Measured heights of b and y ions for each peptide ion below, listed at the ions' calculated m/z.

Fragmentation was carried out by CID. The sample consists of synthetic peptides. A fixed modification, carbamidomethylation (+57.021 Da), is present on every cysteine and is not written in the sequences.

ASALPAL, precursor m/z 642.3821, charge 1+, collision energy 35
> (203.139,1) (y2)
> (300.192,100) (y3)
> (343.198,6) (b4)
> (413.276,4) (y4)
> (440.250,3) (b5)
> (484.313,2) (y5)
> (511.287,16) (b6)

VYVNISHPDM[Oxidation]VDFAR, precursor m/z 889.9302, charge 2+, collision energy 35
> (393.224,35) (y3)
> (476.250,10) (b4)
> (508.251,5) (y4)
> (552.251,5) (y9^2)
> (589.334,10) (b5)
> (676.366,5) (b6)
> (709.330,25) (y12^2)
> (754.355,15) (y6)
> (767.356,5) (b13^2)
> (813.425,45) (b7)
> (869.382,5) (y7)
> (966.435,100) (y8)
> (1025.505,15) (b9)
> (1103.494,25) (y9)
> (1190.526,40) (y10)
> (1386.636,10) (b12)

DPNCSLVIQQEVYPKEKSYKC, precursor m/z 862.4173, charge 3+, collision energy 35
> (307.143,2) (y2)
> (327.130,3) (b3)
> (407.692,2) (y6^2)
> (470.207,9) (y3)
> (471.739,4) (y7^2)
> (487.161,8) (b4)
> (520.266,11) (y8^2)
> (557.239,7) (y4)
> (574.193,6) (b5)
> (601.797,13) (y9^2)
> (651.332,6) (y10^2)
> (685.334,44) (y5)
> (687.277,13) (b6)
> (715.853,6) (y11^2)
> (779.882,12) (y12^2)
> (786.345,30) (b7)
> (814.376,8) (y6)
> (843.911,45) (y13^2)
> (886.438,1) (b15^2)
> (899.429,10) (b8)
> (900.453,81) (y14^2)
> (942.471,6) (y7)
> (949.988,75) (y15^2)
> (950.959,30) (b16^2)
> (1006.530,46) (y16^2)
> (1015.007,2) (b17^2)
> (1027.488,4) (b9)
> (1039.524,18) (y8)
> (1050.046,100) (y17^2)
> (1058.523,2) (b18^2)
> (1130.061,62) (y18^2)
> (1140.054,2) (b19^2)
> (1155.546,2) (b10)
> (1187.083,27) (y19^2)
> (1202.587,10) (y9)
> (1204.102,8) (b20^2)
> (1284.589,2) (b11)
> (1301.656,3) (y10)
> (1383.657,3) (b12)
> (1430.698,1) (y11)
> (1546.721,2) (b13)

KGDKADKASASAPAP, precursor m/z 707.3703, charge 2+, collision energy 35
> (301.151,2) (b3)
> (355.198,5) (y4)
> (429.246,4) (b4)
> (442.230,5) (y5)
> (513.267,3) (y6)
> (530.275,2) (b11^2)
> (557.299,7) (y12^2)
> (600.299,8) (y7)
> (614.812,100) (y13^2)
> (615.310,12) (b6)
> (643.323,16) (y14^2)
> (671.336,9) (y8)
> (743.405,4) (b7)
> (799.431,7) (y9)
> (814.442,11) (b8)
> (901.474,3) (b9)
> (914.458,4) (y10)
> (972.511,17) (b10)
> (985.495,4) (y11)
> (1059.543,26) (b11)
> (1113.590,9) (y12)
> (1227.633,33) (b13)
> (1228.617,18) (y13)
> (1285.638,2) (y14)

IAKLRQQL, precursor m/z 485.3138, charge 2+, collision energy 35
> (185.128,7) (b2)
> (313.223,4) (b3)
> (355.737,2) (b6^2)
> (388.219,1) (y3)
> (393.253,100) (y6^2)
> (419.767,16) (b7^2)
> (426.307,11) (b4)
> (428.772,91) (y7^2)
> (544.320,27) (y4)
> (582.409,6) (b5)
> (657.404,48) (y5)
> (710.467,5) (b6)
> (785.499,22) (y6)
> (838.526,1) (b7)
> (856.536,6) (y7)

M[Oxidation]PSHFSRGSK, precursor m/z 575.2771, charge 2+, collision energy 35
> (234.145,2) (y2)
> (245.095,14) (b2)
> (291.166,7) (y3)
> (332.127,7) (b3)
> (409.717,32) (y7^2)
> (430.198,2) (b7^2)
> (447.267,9) (y4)
> (453.233,96) (y8^2)
> (458.708,9) (b8^2)
> (469.186,11) (b4)
> (502.224,56) (b9^2)
> (534.299,100) (y5)
> (616.255,9) (b5)
> (681.368,42) (y6)
> (703.287,2) (b6)
> (818.427,42) (y7)
> (859.388,5) (b7)
> (905.459,19) (y8)
> (916.409,2) (b8)
> (1002.512,5) (y9)
> (1003.441,11) (b9)

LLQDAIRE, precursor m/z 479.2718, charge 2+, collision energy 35
> (148.060,2) (y1)
> (227.175,35) (b2)
> (244.645,3) (y4^2)
> (304.162,33) (y2)
> (355.234,15) (b3)
> (366.188,60) (y6^2)
> (405.745,24) (b7^2)
> (417.246,18) (y3)
> (422.730,12) (y7^2)
> (470.261,34) (b4)
> (488.283,14) (y4)
> (541.298,8) (b5)
> (603.310,51) (y5)
> (654.382,9) (b6)
> (731.368,100) (y6)
> (810.483,11) (b7)
> (844.452,4) (y7)